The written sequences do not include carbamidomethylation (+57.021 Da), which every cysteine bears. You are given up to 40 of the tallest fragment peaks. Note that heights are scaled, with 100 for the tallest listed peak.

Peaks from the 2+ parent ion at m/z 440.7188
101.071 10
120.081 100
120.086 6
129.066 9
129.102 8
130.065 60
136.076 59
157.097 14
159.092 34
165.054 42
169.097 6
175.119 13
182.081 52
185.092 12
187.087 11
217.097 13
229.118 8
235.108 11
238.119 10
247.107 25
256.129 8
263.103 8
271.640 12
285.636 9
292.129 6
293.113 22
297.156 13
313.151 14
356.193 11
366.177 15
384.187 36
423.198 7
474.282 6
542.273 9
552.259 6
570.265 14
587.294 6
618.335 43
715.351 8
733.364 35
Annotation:
175.12 y1+ +R
474.28 y3+ +WL
618.34 y5+ +SG
733.36 y6+ +D
263.10 b2+ +FD
715.35 y6-H2O+
235.11 a2+
120.08 Imm-F
159.09 Imm-W
Sequence: FDSGWLR
ID confidence: 98%
Modified residues: none
Formula: C41H57N11O11
Monoisotopic mass: 879.4239 Da
Mass error: -1.0 ppm
Bond coverage: 4 of 6
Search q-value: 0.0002
Protein: Long-chain-fatty-acid--CoA ligase FadD13 (fadD14, O53406)
Location: 406-412
Neutral mass: 879.423 Da

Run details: The study covers Homo sapiens and Mycobacterium tuberculosis H37Rv. The sample: material: exhaled breath condensate; extract: total protein, trypsin digest. The digesting enzyme was trypsin. The instrument used was Q Exactive HF-X.